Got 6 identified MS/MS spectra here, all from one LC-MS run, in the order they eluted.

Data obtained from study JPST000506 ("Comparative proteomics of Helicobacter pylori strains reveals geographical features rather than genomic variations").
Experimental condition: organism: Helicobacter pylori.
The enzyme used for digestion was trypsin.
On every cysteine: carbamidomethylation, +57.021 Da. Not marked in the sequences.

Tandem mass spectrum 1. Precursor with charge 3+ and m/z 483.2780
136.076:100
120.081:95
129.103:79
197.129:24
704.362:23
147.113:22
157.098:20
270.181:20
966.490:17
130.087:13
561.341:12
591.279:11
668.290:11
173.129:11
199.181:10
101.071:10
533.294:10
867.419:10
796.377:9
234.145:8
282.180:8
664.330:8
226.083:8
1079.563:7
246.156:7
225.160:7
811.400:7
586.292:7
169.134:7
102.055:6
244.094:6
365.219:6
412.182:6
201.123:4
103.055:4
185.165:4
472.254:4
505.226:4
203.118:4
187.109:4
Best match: VGVLIGIKYDNEK
Confidence in the match: 0.98
Annotated peaks: 102.055 is imm(E); 129.103 is a2; 130.087 is y1-NH3; 136.076 is imm(Y); 147.113 is y1; 157.098 is b2; 226.083 is int(NE-H2O); 244.094 is int(NE); 270.181 is int(GVL); 505.226 is y4; 668.290 is y5; 796.377 is y6; 966.490 is y8

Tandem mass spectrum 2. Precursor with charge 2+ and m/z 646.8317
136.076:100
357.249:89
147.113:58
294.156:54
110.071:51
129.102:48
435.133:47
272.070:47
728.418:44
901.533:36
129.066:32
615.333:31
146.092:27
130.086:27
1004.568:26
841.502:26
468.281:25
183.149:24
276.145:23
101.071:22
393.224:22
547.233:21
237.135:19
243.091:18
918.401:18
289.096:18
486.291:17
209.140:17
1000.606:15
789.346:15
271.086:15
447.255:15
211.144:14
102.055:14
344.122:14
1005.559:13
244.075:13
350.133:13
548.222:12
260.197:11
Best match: QCYLIEEPLK
Confidence in the match: 0.99
Annotated peaks: 101.071 is a1; 102.055 is imm(E); 129.102 is y1-H2O; 130.086 is y1-NH3; 136.076 is imm(Y); 147.113 is y1; 183.149 is int(PL-CO); 211.144 is int(PL); 260.197 is y2; 271.086 is b2-H2O; 272.070 is b2-NH3; 289.096 is b2; 357.249 is y3; 435.133 is b3-NH3; 468.281 is y4-H2O; 486.291 is y4; 547.233 is b4-H2O; 548.222 is b4-NH3; 615.333 is y5; 728.418 is y6; 841.502 is y7; 918.401 is b7-H2O; 1004.568 is y8
Another precursor seems to contribute: GVHVLEVLTQAK/2 at m/z 647.38, with 294.156 is b3; 393.224 is b4; 447.255 is y4; 901.533 is y8; 1000.606 is y9

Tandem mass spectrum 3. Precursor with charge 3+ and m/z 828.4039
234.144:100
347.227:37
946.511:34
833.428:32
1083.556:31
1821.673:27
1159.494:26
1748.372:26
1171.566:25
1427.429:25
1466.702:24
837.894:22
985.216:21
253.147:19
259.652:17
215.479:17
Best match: KQDNQDSNVELEHLEEVELSK
Confidence in the match: 0.90
Annotated peaks: 234.144 is y2; 347.227 is y3; 833.428 is y7; 946.511 is y8; 1083.556 is y9

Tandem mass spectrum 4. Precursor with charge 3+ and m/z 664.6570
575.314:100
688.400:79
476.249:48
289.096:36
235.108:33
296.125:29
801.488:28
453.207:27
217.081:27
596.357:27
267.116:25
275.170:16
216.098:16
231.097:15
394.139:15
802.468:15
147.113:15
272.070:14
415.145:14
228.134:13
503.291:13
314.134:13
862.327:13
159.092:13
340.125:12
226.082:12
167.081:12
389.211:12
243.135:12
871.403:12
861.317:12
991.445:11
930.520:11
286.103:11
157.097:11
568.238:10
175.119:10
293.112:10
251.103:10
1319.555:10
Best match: ENNLDYEPSEILVSNGAK
Confidence in the match: 0.90
Annotated peaks: 147.113 is y1; 216.098 is a2; 217.081 is int(SE); 226.082 is b2-H2O; 228.134 is int(NL); 243.135 is int(EI); 275.170 is y3; 293.112 is int(YE); 296.125 is int(EPS-H2O); 314.134 is int(EPS); 340.125 is b3-H2O; 389.211 is y4; 453.207 is b4-H2O; 476.249 is y5; 568.238 is b5-H2O; 575.314 is y6; 688.400 is y7; 801.488 is y8; 861.317 is b7-NH3; 862.327 is b7-NH3 13C; 930.520 is y9

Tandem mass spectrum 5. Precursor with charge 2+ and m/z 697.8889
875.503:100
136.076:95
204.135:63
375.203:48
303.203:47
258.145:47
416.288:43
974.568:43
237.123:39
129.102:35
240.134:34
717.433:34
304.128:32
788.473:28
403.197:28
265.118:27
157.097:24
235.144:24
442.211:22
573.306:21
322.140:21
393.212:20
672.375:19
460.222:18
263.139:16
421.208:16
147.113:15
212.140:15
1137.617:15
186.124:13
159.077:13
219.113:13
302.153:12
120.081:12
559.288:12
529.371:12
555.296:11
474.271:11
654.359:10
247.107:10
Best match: VGTYVSAGMILVGK
Confidence in the match: 0.99
Annotated peaks: 129.102 is a2; 136.076 is imm(Y); 147.113 is y1; 157.097 is b2; 159.077 is int(GT); 186.124 is y2-H2O; 204.135 is y2; 235.144 is int(YV-CO); 237.123 is int(TY-CO); 240.134 is b3-H2O; 247.107 is int(TY-H2O); 258.145 is b3; 263.139 is int(YV); 265.118 is int(TY); 302.153 is int(GMI); 303.203 is y3; 304.128 is int(GTY-H2O); 322.140 is int(GTY); 393.212 is a4; 403.197 is b4-H2O; 416.288 is y4; 421.208 is b4; 529.371 is y5; 717.433 is y7; 788.473 is y8; 875.503 is y9; 974.568 is y10

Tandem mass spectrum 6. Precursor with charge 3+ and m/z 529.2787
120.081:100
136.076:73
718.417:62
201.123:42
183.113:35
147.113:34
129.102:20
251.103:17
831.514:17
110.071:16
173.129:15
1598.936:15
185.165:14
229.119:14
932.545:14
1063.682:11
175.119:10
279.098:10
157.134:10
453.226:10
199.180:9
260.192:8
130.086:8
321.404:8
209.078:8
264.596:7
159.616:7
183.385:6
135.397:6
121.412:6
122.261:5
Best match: LDYDFTLSLTNRK
Confidence in the match: 0.90
Annotated peaks: 120.081 is imm(F); 129.102 is y1-H2O; 130.086 is y1-NH3; 136.076 is imm(Y); 147.113 is y1; 201.123 is a2; 229.119 is b2; 251.103 is int(DY-CO); 279.098 is int(DY); 718.417 is y6; 831.514 is y7; 932.545 is y8